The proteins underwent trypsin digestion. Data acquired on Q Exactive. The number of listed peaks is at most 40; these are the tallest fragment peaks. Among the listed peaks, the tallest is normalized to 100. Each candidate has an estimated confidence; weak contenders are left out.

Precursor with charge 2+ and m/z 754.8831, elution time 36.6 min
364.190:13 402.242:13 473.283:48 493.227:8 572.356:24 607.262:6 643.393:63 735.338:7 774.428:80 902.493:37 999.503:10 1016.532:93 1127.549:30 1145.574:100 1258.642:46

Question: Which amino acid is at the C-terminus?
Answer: Arginine (R)

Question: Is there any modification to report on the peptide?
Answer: None to report.

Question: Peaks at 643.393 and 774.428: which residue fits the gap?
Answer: The distance between the peaks is 131.035, which fits the residue mass of methionine (M), 131.040.

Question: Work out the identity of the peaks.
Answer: 402.24 y4, 473.28 y5 +A, 572.36 y6 +V, 643.39 y7 +A, 774.43 y8 +M, 902.49 y9 +Q, 1016.53 y10 +N, 1145.57 y11 +E, 1258.64 y12 +L, 364.19 b3 +SYL, 493.23 b4 +E, 607.26 b5 +N, 735.34 b6 +Q, 999.50 y10-NH3, 1127.55 y11-H2O

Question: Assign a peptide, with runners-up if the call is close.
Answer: SYLENQMAVALGGR
Match confidence: confident, 99%

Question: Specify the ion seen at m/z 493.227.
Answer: m/z 493.227 is b4: the first 4 residues (SYLE), charge 1+.

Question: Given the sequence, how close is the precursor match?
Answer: The m/z should be 754.8799 in theory, so the error is +4.2 ppm.

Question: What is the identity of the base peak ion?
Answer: Peak m/z 1145.574 -> y11: the last 11 residues (ENQMAVALGGR), charge 1+.

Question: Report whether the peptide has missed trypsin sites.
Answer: Count: 0.